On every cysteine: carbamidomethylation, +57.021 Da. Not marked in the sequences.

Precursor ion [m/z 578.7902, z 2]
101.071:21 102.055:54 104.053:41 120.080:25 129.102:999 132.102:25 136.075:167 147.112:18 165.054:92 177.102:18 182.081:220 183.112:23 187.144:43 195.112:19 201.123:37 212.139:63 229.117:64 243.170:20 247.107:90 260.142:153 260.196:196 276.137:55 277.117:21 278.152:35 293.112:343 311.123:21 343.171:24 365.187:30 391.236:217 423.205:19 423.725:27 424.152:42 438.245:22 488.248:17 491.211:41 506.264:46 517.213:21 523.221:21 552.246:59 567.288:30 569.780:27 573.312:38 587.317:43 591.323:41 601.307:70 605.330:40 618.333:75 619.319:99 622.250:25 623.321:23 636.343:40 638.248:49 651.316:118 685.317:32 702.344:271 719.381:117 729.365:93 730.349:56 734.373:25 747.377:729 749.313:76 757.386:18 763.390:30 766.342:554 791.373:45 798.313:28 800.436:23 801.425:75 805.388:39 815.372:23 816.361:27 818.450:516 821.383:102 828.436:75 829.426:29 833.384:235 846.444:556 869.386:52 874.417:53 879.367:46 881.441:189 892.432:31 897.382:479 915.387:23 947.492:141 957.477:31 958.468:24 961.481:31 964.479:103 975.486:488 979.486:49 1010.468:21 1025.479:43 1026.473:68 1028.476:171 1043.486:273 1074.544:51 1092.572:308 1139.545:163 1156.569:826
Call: KM[Oxidation]FEVDMKI
Assignment confidence: very high, 99%
Elemental formula: C51H85N11O15S2
Theoretical neutral mass: 1155.5668 Da
Share of listed intensity explained: 37%
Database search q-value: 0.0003
Protein: Poly(A) polymerase alpha (PAPOLA, P51003)
Position in protein: 475-483
Neutral mass: 1155.566 Da
Order not fixed by the main ion series: none
Peak annotations: imm(E) (102.055); imm(M) (104.053); imm(F) (120.080); y1 (132.102); b2-CH4SO (212.139); y2-NH3 (243.170); y2 (260.196); b2 (276.137); y3 (391.236); b3 (423.205); internal-M[Oxidation]FE (424.152); y4-H2O (488.248); internal-FEVD (491.211); y4 (506.264); internal-M[Oxidation]FEV (523.221); b4 (552.246); prec-H2O++ (569.780); y5-H2O (587.317); y5 (605.330); a5 (623.321); b5 (651.316); b6-CH4SO (702.344); y6 (734.373); b6-NH3 (749.313); b6 (766.342); b7-CH4SO (833.384); a7 (869.386); b7-H2O (879.367); y7 (881.441); b7 (897.382); b8-CH4SO (961.481); y8-CH4SO (964.479); y8-H2O (1010.468); b8 (1025.479); y8 (1028.476); prec (1156.569)

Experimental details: Experimental condition: organism: Homo sapiens infected with Mycobacterium bovis BCG; strain: THP-1; material: macrophage-like cells (PMA-differentiated); treatment: infection with BCG-GFP; extract: HLA class I-bound peptides (W6/32 immunoprecipitation); fraction: pooled odd HPLC fractions. Protease: none. The mass spectrometer used for acquisition was Orbitrap Fusion Lumos.